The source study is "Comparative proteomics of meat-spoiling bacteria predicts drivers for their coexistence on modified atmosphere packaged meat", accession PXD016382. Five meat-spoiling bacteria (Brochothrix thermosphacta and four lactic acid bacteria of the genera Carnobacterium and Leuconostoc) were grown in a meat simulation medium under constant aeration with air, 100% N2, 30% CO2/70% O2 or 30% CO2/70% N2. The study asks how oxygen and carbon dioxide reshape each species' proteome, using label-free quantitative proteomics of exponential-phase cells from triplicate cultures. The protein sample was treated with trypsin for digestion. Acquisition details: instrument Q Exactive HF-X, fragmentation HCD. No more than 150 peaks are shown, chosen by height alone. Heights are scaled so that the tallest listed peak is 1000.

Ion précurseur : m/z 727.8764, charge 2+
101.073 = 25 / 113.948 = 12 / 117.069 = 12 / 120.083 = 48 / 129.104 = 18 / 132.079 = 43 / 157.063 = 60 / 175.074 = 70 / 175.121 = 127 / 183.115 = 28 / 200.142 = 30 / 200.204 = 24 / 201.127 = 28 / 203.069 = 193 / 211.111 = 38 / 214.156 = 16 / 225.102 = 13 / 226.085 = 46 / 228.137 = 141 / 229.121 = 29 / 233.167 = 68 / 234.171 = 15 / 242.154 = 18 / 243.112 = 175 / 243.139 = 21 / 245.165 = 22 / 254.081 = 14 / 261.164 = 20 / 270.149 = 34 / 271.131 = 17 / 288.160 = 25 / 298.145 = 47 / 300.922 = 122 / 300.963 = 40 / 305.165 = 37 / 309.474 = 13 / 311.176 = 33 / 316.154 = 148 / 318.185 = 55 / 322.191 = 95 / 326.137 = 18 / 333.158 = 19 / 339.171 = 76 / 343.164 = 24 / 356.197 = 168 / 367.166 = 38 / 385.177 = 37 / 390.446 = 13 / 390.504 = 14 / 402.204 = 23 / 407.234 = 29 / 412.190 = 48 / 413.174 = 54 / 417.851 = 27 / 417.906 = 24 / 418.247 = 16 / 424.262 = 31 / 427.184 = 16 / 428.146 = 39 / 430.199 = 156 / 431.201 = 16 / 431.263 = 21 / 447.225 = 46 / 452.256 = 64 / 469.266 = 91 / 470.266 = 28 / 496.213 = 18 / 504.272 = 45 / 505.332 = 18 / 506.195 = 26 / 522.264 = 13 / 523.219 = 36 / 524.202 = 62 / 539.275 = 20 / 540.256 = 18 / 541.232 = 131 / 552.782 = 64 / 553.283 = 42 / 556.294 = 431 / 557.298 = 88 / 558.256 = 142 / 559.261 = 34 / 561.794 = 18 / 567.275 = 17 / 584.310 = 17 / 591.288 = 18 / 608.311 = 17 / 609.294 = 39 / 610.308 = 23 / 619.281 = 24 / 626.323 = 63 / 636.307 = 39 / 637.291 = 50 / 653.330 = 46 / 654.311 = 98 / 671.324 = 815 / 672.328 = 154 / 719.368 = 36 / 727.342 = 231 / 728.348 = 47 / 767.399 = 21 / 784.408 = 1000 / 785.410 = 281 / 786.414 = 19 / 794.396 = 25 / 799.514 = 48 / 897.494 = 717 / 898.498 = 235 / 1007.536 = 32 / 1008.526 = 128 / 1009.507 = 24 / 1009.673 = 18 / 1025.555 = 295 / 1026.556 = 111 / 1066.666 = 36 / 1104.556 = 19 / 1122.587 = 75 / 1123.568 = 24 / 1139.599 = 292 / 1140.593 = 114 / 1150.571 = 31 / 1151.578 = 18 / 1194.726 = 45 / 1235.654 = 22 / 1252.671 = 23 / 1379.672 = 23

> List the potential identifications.
SDLNQLIDSFFR, high

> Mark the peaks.
imm(Q) = 101.07, imm(F) = 120.08, a2 = 175.07, y1 = 175.12, internal-LN-CO = 200.14, internal-DL-CO = 201.13, b2 = 203.07, internal-QL-CO = 214.16, internal-LN = 228.14, internal-DL = 229.12, internal-QL = 242.15, internal-NQ = 243.11, a3 = 288.16, b3-H2O = 298.15, y2-NH3 = 305.17, b3 = 316.15, y2 = 322.19, internal-DLN = 343.16, internal-LNQ = 356.20, a4 = 402.20, b4-H2O = 412.19, b4-NH3 = 413.17, b4 = 430.20, b4 isotope = 431.20, y3 = 469.27, internal-QLID = 470.27, y8-H2O²⁺ = 504.27, b5-NH3 = 541.23, y4 = 556.29, y4 isotope = 557.30, b5 = 558.26, b5 isotope = 559.26, y9-NH3²⁺ = 561.79, b6-H2O = 653.33, b6-NH3 = 654.31, y5 = 671.32, y5 isotope = 672.33, parent-NH3²⁺ = 719.37, b7-NH3 = 767.40, y6 = 784.41, y6 isotope = 785.41, y6 2nd isotope = 786.41, y7 = 897.49, y7 isotope = 898.50, y8-H2O = 1007.54, y8-NH3 = 1008.53, y8 = 1025.56, y8 isotope = 1026.56, y9 = 1139.60, y9 isotope = 1140.59, y10-NH3 = 1235.65

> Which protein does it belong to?
ATP-dependent helicase/nuclease subunit A (addA, A0ABS7V3R5, Leuconostoc gelidum), residues 321 to 332; it is shared, with other genes numbering 1.

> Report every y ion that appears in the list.
y1, y2, y3, y4, y5, y6, y7, y8 and y9.

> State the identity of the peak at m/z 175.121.
The peak at m/z 175.121 comes from y1, that is, the last residue (R), charge 1+.